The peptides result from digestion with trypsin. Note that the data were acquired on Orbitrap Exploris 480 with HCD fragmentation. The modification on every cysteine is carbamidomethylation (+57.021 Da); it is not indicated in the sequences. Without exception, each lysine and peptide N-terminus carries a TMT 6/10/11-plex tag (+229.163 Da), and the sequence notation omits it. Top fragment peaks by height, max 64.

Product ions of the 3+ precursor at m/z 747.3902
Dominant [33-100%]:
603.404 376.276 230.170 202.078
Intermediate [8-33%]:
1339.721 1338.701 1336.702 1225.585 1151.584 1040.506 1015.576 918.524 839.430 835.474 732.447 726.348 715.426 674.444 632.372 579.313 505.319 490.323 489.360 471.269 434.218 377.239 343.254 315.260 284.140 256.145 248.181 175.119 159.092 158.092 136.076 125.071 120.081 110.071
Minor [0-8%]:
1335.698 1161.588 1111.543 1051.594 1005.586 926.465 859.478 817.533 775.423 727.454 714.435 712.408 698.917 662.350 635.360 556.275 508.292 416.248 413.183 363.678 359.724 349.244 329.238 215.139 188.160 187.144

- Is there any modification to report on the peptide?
  Yes. Reportable: oxidation on M3.

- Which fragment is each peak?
  y(1)+ +K at 376.276, y(2)+ +L at 489.360, y(3)+ +N at 603.404, y(4)+ +E at 732.447, y(5)+ +W at 918.524, y(6)+ +P at 1015.576, y(6)++ at 508.292, b(1)+ +W at 416.248, b(2)+ +Y at 579.313, b(3)+ +M[+15.9949] at 726.348, b(4)+ +I at 839.430, b(5)+ +S at 926.465, b(6)+ +N at 1040.506, b(7)+ +A at 1111.543, b(8)+ +N at 1225.585, y(4)-H2O+ at 714.435, b(3)-CH4SO+ at 662.350, b(8)-CH4SO+ at 1161.588, int PWE at 413.183, immonium Y at 136.076, immonium W at 159.092, intact tag at 230.170

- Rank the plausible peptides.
  WYM[+15.9949]ISNANPWENLK - high, 99%

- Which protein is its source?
  Isoleucine--tRNA ligase (ileS, A0AAD0YX32, Chryseobacterium indologenes), residues 708 to 721; number of other genes with the same peptide: 1.

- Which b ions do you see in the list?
  b1, b2, b3, b4, b5, b6, b7 and b8.

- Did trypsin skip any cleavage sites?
  Zero missed sites.